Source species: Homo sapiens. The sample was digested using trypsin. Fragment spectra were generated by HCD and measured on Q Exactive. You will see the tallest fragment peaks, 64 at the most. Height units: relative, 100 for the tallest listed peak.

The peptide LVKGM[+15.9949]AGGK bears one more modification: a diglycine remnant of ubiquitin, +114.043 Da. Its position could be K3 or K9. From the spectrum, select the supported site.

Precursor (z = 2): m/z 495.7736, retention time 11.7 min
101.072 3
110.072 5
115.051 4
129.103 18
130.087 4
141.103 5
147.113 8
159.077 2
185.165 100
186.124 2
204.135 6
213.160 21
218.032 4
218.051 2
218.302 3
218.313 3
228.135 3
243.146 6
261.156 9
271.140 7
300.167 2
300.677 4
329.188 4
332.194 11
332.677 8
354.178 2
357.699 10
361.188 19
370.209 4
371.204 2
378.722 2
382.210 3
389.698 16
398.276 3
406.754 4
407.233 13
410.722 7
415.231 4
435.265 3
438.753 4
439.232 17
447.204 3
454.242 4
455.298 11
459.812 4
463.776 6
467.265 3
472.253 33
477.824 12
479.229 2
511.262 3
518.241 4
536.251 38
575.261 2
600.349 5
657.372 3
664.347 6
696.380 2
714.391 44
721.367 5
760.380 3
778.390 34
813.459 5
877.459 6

Ion evidence (y4+ at 332.194, b3+ at 455.298 and y6+ at 536.251) fits K3, not K9. Modification site K3, peptide LVK[+114.0429]GM[+15.9949]AGGK.

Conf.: 99%
Peak labels: 185.17 a2+; 714.39 y7-CH4SO+; 536.25 y6+; 778.39 y7+; 472.25 y6-CH4SO+; 213.16 b2+; 129.10 y1-H2O+; 439.23 y8++; 389.70 y7++; 407.23 y8-CH4SO++; 455.30 b3+; 332.19 y4+; 357.70 y7-CH4SO++; 261.16 y3+; 147.11 y1+; 204.14 y2+; 243.15 y3-H2O+; 877.46 y8+; 463.78 precursor-CH4SO++; 813.46 y8-CH4SO+; 415.23 y5-CH4SO+; 115.05 int GG; 518.24 int K[+114.0429]GM[+15.9949]A; 130.09 y1-NH3+; 447.20 int K[+114.0429]GM[+15.9949]; 186.12 y2-H2O+; 479.23 y5+; 300.17 int K[+114.0429]G